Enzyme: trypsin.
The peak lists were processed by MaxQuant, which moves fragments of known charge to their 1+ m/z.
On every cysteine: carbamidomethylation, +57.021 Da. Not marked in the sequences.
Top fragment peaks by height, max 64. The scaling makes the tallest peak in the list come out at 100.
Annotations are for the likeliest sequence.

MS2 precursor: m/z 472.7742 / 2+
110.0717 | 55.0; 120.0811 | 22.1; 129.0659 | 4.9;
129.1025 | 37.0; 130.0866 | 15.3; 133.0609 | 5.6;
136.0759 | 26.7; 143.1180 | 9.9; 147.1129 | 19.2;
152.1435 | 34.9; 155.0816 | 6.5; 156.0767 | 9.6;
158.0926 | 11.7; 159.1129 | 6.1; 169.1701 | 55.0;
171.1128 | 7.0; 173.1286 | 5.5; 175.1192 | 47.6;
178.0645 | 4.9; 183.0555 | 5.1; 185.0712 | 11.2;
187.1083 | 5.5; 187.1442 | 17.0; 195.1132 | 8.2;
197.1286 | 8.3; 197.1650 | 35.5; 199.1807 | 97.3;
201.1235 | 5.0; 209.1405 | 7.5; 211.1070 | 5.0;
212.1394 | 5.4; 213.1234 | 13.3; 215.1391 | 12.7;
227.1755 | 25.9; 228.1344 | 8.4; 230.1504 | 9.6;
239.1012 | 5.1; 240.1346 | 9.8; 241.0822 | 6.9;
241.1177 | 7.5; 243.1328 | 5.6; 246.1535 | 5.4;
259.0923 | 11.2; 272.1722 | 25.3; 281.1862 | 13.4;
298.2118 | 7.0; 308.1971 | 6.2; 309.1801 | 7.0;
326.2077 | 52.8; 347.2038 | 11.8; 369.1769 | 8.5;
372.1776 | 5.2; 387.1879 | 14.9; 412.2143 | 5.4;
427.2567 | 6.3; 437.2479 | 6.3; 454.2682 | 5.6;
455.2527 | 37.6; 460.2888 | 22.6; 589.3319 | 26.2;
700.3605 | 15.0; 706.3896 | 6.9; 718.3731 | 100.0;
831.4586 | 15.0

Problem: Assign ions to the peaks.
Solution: 175.1192 y1 +R, 246.1535 y2 +A, 347.2038 y3 +T, 460.2888 y4 +L, 589.3319 y5 +E, 718.3731 y6 +E, 831.4586 y7 +I, 227.1755 b2 +LI, 158.0926 y1-NH3, 700.3605 y6-H2O, 199.1807 a2, 372.1776 internal IEE

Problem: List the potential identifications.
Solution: {"LIEELTAR": "confident, 99%"}

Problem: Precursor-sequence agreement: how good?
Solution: Error in ppm: 0.0 (calculated m/z 472.7742).

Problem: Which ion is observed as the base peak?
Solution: The ion observed at m/z 718.3731 is y6. It represents the last 6 residues (EELTAR), charge 1+.

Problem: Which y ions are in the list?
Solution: y1, y2, y3, y4, y5, y6 and y7.